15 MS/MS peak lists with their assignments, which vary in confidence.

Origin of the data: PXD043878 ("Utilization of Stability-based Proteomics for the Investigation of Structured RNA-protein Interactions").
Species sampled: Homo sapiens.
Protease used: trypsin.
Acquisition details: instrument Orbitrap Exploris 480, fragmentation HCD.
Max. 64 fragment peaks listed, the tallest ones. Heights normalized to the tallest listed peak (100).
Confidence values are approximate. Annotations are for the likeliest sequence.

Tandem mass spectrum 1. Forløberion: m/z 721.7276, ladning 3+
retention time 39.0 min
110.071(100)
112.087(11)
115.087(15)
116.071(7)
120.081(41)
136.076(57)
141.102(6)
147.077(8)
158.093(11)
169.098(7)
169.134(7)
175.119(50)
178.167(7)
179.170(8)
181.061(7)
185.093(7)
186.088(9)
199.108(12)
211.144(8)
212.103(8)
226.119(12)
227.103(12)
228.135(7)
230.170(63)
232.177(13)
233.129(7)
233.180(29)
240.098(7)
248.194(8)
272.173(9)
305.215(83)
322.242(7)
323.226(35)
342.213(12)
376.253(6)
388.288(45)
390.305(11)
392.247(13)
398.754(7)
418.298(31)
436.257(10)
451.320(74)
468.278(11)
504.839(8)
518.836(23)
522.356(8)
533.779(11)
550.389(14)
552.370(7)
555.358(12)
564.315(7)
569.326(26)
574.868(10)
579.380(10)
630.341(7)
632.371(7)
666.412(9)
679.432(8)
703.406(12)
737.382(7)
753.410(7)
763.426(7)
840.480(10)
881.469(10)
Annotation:
120.081: immonium F
136.076: immonium Y
228.135: internal-GVA
305.215: intact tag
451.320: y1+
468.278: b1+
522.356: y2+
569.326: b2+
579.380: y3+
666.412: y4+
753.410: b4+
763.426: y5-NH3+
881.469: b5+
Sequences that fit:
#1 (+304.21)-YTPSQQGVAFNSGAK(+304.21)	very high, 99%
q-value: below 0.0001
Protein match: SNW domain-containing protein 1 (SNW1, Q13573)
Species: Homo sapiens

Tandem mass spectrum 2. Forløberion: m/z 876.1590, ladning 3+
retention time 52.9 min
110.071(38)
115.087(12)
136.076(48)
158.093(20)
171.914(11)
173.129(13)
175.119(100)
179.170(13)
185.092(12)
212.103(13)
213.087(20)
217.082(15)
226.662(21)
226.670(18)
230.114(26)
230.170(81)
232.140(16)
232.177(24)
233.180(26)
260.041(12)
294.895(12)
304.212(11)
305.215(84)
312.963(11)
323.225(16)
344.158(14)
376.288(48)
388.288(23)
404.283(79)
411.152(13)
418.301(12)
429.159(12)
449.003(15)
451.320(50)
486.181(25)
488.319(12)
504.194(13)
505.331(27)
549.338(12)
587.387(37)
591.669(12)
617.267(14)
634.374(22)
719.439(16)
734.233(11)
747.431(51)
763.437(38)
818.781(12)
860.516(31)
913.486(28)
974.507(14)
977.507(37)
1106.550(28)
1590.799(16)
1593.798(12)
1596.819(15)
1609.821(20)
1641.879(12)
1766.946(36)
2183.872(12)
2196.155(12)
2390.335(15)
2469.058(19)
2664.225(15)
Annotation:
158.093: y1-NH3+
175.119: y1+
305.215: intact tag
344.158: internal-TQN
376.288: a1+
404.283: b1+
488.319: y4+
505.331: b2+
587.387: y5+
719.439: a4+
747.431: b4+
860.516: b5+
977.507: y9+
1106.550: y10+
1766.946: y13+
Sequences that fit:
#1 (+304.21)-VTQNLPMK(+304.21)EGCTEVSLLR	very high, 99%
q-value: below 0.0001
Protein match: Heterogeneous nuclear ribonucleoprotein U-like protein 2 (HNRNPUL2, Q1KMD3)
Species: Homo sapiens

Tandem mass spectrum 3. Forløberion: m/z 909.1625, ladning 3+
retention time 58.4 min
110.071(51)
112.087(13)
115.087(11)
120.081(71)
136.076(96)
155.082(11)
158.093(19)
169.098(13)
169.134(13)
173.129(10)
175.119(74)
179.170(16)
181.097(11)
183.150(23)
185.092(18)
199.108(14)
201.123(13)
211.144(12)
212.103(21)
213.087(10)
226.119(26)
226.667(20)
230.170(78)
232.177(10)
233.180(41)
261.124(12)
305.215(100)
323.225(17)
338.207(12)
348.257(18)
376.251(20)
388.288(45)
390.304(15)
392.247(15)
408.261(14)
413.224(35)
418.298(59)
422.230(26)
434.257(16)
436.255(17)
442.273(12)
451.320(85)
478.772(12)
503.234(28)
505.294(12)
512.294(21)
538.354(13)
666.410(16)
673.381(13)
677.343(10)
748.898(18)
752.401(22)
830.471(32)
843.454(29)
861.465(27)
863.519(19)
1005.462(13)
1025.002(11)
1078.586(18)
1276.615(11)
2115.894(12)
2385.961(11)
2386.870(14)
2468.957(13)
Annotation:
305.215: intact tag
434.257: b1+
451.320: y1+
505.294: b2+
673.381: b4+
843.454: b6-H2O+
861.465: b6+
1078.586: y8-CH4SO+
Sequences that fit:
#1 (+304.21)-EAPATSIATVLPQPM(+15.99)TSAMGK(+304.21)	moderate, 70%
#2 (+304.21)-EAPATSIATVLPQPMTSAM(+15.99)GK(+304.21)	very low, 20%
Protein match: Protein NEDD1 (NEDD1, Q8NHV4)
Species: Homo sapiens

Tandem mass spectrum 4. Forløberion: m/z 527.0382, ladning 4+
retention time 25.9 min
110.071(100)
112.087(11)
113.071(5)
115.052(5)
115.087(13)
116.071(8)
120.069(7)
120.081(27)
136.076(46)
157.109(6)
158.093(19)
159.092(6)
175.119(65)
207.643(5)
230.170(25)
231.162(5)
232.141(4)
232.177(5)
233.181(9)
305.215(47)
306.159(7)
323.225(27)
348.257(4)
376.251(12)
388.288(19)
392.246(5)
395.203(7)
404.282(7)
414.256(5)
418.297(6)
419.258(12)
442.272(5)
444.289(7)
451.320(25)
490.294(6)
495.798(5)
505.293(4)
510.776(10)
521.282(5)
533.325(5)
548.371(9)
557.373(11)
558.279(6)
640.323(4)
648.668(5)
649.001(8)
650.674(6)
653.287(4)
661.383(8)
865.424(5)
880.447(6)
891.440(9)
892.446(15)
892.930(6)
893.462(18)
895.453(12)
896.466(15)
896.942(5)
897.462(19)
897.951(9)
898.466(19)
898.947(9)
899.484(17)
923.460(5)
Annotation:
112.087: immonium R-NH3
136.076: immonium Y
231.162: b1++
305.215: intact tag
414.256: y4++
451.320: y1+
510.776: b6++
557.373: b2-NH3+
Sequences that fit:
#1 (+304.21)-RLMAEDEEGYRK(+304.21)	high, 90%
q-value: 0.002

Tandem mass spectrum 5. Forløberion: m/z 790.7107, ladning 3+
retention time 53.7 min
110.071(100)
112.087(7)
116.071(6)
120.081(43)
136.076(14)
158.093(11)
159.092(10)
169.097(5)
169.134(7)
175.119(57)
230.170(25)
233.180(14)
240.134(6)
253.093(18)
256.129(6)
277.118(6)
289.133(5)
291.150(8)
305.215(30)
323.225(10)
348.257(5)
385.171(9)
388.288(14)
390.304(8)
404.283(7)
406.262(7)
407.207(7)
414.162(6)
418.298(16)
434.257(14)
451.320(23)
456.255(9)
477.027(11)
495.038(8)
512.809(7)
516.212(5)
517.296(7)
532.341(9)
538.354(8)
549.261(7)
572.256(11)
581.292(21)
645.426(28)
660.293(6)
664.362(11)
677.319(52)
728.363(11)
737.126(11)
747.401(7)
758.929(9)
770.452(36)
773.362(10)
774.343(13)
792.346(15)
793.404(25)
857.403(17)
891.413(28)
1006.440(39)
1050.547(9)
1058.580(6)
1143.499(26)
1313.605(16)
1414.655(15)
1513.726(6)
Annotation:
110.071: immonium H
112.087: immonium R-NH3
120.081: immonium F
158.093: y1-NH3+
159.092: immonium W
175.119: y1+
253.093: internal-HD
277.118: internal-FE
289.133: y2-NH3+
305.215: intact tag
406.262: a1+
434.257: b1+
517.296: b2-CH4SO+
549.261: y4+
572.256: y9++
581.292: b2+
660.293: y5-NH3+
664.362: b3-CH4SO+
677.319: y5+
728.363: b3+
792.346: y6+
793.404: b4-CH4SO+
857.403: b4+
891.413: y7+
1006.440: y8+
1050.547: b7-CH4SO+
1143.499: y9+
1313.605: y11+
1414.655: y12+
1513.726: y13+
Sequences that fit:
#1 (+304.21)-EM(+15.99)FEVTGLHDVDQGWMR	very high, 99%
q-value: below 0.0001
Protein match: Chitinase domain-containing protein 1 (CHID1, Q9BWS9)
Species: Homo sapiens

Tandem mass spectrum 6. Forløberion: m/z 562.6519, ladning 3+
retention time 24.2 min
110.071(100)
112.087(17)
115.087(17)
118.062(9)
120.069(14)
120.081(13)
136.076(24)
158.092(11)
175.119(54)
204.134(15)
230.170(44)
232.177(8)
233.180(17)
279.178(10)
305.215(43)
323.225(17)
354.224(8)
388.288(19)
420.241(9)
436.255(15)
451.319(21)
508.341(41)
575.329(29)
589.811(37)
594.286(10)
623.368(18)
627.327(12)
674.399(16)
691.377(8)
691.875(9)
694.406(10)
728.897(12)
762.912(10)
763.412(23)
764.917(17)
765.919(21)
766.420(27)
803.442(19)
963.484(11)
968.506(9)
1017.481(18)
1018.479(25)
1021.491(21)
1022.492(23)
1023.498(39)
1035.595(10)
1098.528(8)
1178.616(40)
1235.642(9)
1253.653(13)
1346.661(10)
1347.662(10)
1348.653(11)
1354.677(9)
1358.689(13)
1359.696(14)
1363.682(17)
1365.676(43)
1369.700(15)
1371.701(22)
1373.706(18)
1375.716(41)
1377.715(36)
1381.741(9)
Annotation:
112.087: immonium R-NH3
305.215: intact tag
436.255: b1+
451.319: y1+
508.341: y2+
575.329: b2-NH3+
589.811: b8++
623.368: y3+
674.399: b3-NH3+
694.406: y4+
803.442: b4-NH3+
1178.616: b8+
1235.642: b9+
Sequences that fit:
#1 (+304.21)-MRVETAADGK(+304.21)	very high, 99%
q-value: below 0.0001
Protein match: General transcription factor IIE subunit 1 (GTF2E1, P29083)
Species: Homo sapiens

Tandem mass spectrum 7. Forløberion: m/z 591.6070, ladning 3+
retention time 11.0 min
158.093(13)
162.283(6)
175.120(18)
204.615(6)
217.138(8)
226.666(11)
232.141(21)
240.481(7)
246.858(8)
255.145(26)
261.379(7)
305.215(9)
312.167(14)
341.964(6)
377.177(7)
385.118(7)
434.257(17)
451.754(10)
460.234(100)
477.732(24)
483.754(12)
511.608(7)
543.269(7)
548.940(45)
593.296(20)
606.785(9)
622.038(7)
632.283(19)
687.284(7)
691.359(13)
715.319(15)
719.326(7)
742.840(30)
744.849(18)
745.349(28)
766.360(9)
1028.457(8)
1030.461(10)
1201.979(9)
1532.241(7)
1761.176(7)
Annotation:
158.093: y1-NH3+
175.120: y1+
255.145: y2-NH3+
305.215: intact tag
312.167: y3-NH3+
434.257: b1+
460.234: y4+
632.283: y6+
691.359: b3+
715.319: y7-CH4SO+
Sequences that fit:
#1 (+304.21)-EQEM(+15.99)RM(+15.99)GDMGPR	high, 90%
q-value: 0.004
Protein match: Paraspeckle component 1 (PSPC1, Q8WXF1)
Species: Homo sapiens

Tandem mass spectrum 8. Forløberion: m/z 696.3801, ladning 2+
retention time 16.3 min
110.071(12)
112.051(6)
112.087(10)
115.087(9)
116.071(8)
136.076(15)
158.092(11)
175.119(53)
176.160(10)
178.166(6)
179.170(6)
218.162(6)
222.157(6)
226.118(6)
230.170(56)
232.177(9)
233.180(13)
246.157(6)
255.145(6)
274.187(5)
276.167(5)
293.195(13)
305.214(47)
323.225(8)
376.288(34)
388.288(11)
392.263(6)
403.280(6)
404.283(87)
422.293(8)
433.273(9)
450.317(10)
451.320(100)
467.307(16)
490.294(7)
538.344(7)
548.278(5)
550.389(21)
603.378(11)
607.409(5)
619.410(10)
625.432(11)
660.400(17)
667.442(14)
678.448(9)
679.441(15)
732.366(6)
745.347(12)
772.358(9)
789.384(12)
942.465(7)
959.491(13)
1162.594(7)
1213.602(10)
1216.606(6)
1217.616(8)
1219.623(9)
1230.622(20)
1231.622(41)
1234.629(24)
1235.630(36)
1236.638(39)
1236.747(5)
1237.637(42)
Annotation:
112.087: immonium R-NH3
158.092: y1-NH3+
175.119: y1+
246.157: y2+
305.214: intact tag
433.273: b1+
490.294: b2+
548.278: y6+
603.378: b3+
660.400: b4+
732.366: y8+
772.358: y9-NH3+
789.384: y9+
942.465: y11-NH3+
959.491: y11+
Sequences that fit:
#1 (+304.21)-QGLGPSGTSGAR	very high, 99%
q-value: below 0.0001
Protein match: General transcription factor 3C polypeptide 5 (GTF3C5, Q9Y5Q8)
Species: Homo sapiens

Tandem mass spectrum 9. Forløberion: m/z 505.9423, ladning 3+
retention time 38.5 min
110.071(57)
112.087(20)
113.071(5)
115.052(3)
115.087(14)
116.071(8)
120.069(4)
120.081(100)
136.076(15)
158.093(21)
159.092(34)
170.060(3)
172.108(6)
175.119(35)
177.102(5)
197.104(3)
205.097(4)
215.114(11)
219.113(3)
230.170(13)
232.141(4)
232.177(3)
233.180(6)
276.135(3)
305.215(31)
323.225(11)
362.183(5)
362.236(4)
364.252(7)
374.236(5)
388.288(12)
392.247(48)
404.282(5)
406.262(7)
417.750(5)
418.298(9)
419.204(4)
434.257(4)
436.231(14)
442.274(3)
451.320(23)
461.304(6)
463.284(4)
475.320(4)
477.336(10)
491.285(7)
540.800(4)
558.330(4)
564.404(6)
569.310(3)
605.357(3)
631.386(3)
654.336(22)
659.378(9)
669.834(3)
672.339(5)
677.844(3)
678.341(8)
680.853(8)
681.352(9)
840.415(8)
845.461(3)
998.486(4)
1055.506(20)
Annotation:
112.087: immonium R-NH3
120.081: immonium F
158.093: y1-NH3+
159.092: immonium W
175.119: y1+
177.102: internal-GF-CO
205.097: internal-GF
215.114: y2-NH3+
219.113: internal-FA
232.141: y2+
276.135: internal-FAG
305.215: intact tag
362.183: y3-NH3+
419.204: y4-NH3+
436.231: y4+
540.800: b7++
558.330: b3-NH3+
569.310: b8++
654.336: y6+
659.378: b4-NH3+
840.415: y7+
845.461: b5-NH3+
998.486: y9+
1055.506: y10+
Sequences that fit:
#1 (+304.21)-RGGTWFAGFGR	very high, 99%
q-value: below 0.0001
Protein match: NADH dehydrogenase [ubiquinone] flavoprotein 1, mitochondrial (NDUFV1, P49821)
Species: Homo sapiens

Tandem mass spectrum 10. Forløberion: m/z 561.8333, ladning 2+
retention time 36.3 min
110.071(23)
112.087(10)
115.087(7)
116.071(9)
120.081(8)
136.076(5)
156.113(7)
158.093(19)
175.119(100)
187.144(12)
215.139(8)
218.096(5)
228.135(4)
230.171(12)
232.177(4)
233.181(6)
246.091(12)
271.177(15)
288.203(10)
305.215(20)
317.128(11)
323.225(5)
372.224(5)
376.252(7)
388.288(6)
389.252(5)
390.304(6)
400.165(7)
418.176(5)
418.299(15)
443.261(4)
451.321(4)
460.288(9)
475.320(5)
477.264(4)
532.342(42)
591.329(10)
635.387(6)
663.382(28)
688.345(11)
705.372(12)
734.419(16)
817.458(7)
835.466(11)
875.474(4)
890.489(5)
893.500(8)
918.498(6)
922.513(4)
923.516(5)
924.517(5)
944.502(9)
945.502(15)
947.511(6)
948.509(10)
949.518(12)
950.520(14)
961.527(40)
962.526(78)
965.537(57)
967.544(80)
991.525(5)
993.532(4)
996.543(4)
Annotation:
112.087: immonium R-NH3
158.093: y1-NH3+
175.119: y1+
271.177: y2-NH3+
288.203: y2+
305.215: intact tag
317.128: internal-NMA
372.224: y3-NH3+
389.252: y3+
390.304: a1+
418.176: internal-NMAT
418.299: b1+
443.261: y4-NH3+
460.288: y4+
532.342: b2+
591.329: y5+
635.387: a3+
663.382: b3+
688.345: y6-NH3+
705.372: y6+
734.419: b4+
817.458: b5-H2O+
835.466: b5+
Sequences that fit:
#1 (+304.21)-LNMATLR	very high, 99%
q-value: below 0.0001
Protein match: ATP-dependent RNA helicase A (DHX9, Q08211)
Species: Homo sapiens

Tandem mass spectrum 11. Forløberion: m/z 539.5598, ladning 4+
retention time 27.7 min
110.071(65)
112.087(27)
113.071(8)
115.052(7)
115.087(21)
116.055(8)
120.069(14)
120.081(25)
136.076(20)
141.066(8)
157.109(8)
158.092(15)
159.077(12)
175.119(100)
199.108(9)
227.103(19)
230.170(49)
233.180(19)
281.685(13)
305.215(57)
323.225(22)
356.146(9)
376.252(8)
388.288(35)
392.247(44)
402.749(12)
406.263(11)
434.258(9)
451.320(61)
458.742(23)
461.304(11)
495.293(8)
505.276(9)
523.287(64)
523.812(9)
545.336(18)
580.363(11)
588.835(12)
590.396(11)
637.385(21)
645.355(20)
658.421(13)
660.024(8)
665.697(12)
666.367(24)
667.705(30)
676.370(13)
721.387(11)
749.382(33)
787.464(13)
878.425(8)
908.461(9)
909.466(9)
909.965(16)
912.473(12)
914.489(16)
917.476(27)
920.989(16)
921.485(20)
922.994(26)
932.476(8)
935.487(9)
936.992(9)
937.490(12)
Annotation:
112.087: immonium R-NH3
157.109: y1-H2O+
158.092: y1-NH3+
175.119: y1+
281.685: b2++
305.215: intact tag
402.749: b4++
406.263: b1+
523.812: b6++
545.336: b2-NH3+
590.396: y2-NH3+
645.355: b8++
658.421: b3-NH3+
676.370: y8++
787.464: b4-NH3+
Sequences that fit:
#1 (+304.21)-TRLELEENQMK(+304.21)R	very high, 99%
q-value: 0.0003
Protein match: ATP-binding cassette sub-family F member 2 (ABCF2, Q9UG63)
Species: Homo sapiens

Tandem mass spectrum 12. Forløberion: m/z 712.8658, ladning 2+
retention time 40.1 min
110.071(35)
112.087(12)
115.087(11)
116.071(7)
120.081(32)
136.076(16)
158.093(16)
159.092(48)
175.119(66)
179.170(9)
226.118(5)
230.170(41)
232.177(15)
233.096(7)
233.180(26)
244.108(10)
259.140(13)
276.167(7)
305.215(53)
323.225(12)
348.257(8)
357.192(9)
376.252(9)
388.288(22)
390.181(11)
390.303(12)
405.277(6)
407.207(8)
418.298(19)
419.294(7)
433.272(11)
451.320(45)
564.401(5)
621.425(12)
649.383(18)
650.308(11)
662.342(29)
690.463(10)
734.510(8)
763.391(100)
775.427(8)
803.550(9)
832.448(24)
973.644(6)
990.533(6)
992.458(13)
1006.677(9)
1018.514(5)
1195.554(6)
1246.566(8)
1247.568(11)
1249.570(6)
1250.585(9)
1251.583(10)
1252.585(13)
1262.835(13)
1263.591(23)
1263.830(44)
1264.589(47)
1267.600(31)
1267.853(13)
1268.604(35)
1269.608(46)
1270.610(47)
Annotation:
112.087: immonium R-NH3
158.093: y1-NH3+
159.092: immonium W
175.119: y1+
259.140: y2-NH3+
276.167: y2+
305.215: intact tag
357.192: internal-LGW
390.181: y3-NH3+
405.277: a1+
407.207: y3+
433.272: b1+
650.308: y5+
662.342: b4+
763.391: y6+
775.427: b5+
832.448: b6+
992.458: y9+
Sequences that fit:
#1 (+304.21)-QGGDLGWMTR	very high, 99%
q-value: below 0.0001
Protein match: Peptidyl-prolyl cis-trans isomerase NIMA-interacting 4 (PIN4, Q9Y237)
Species: Homo sapiens

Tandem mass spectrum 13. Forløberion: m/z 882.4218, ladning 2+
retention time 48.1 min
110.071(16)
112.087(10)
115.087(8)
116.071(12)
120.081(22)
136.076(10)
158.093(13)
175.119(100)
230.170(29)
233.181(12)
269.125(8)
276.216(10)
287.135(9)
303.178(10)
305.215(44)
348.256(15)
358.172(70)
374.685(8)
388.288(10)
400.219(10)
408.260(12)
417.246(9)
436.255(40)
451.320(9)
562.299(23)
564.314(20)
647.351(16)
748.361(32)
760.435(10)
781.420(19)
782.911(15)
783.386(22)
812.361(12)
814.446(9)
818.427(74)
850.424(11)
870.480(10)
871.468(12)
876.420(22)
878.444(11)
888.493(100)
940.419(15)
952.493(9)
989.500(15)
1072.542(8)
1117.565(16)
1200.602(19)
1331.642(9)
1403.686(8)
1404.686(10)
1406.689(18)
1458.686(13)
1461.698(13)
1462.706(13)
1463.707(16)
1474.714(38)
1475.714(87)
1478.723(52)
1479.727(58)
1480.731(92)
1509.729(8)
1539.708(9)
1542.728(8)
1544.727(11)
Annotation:
112.087: immonium R-NH3
120.081: immonium F
158.093: y1-NH3+
175.119: y1+
287.135: y2-NH3+
305.215: intact tag
400.219: y3-NH3+
408.260: a1+
417.246: y3+
436.255: b1+
564.314: y4+
647.351: y5-CH4SO+
748.361: b4-CH4SO+
760.435: y6-CH4SO+
812.361: b4+
850.424: p-CH4SO++
876.420: b5-CH4SO+
888.493: y7-CH4SO+
940.419: b5+
952.493: y7+
989.500: b6-CH4SO+
1117.565: y9-CH4SO+
Sequences that fit:
#1 (+304.21)-MM(+15.99)NDQLM(+15.99)FLER	very high, 98%
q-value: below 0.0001

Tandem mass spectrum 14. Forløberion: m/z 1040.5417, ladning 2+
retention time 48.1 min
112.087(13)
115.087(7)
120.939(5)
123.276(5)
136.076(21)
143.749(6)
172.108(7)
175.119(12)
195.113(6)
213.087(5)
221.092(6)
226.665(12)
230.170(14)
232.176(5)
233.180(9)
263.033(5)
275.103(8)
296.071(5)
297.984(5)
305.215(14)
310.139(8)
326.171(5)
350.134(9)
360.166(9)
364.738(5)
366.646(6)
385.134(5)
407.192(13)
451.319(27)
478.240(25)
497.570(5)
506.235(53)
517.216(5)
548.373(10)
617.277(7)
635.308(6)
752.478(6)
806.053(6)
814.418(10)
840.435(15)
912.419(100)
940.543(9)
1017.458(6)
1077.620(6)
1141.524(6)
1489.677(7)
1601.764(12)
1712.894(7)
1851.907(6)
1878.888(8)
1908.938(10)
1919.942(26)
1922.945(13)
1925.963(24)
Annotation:
112.087: immonium R-NH3
136.076: immonium Y
275.103: b2-H2O+
305.215: intact tag
310.139: internal-PPD
350.134: b3+
407.192: internal-PPPD
451.319: y1+
478.240: a4+
506.235: b4+
752.478: y4+
912.419: b8+
940.543: y6+
Sequences that fit:
#1 (+42.01)-SYGRPPPDVEGMTSLK(+304.21)	high, 90%
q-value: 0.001
Protein match: Serine/arginine-rich splicing factor 2 (SRSF2, Q01130)
Species: Homo sapiens

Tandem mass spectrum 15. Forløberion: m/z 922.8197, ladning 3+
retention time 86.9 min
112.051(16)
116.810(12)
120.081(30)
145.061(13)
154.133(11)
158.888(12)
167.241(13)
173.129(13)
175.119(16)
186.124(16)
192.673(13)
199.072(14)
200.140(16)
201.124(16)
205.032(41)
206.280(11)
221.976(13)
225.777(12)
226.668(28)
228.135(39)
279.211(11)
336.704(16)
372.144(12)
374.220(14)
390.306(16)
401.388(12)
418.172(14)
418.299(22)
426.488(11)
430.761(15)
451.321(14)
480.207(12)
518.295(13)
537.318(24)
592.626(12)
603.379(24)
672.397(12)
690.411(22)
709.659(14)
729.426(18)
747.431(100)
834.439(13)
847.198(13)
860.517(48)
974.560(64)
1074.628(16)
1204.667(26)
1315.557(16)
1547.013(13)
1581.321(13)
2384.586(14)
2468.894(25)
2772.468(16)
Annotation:
120.081: immonium F
390.306: a1+
418.299: b1+
603.379: b3+
672.397: b4-H2O+
690.411: b4+
729.426: b5-H2O+
747.431: b5+
860.517: b6+
974.560: b7+
1204.667: b9+
Sequences that fit:
#1 (+304.21)-LANSGINVMQVADLQSINISGNGF	high, 90%
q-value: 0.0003
Protein match: Transcription factor Sp1 (SP1, P08047)
Species: Homo sapiens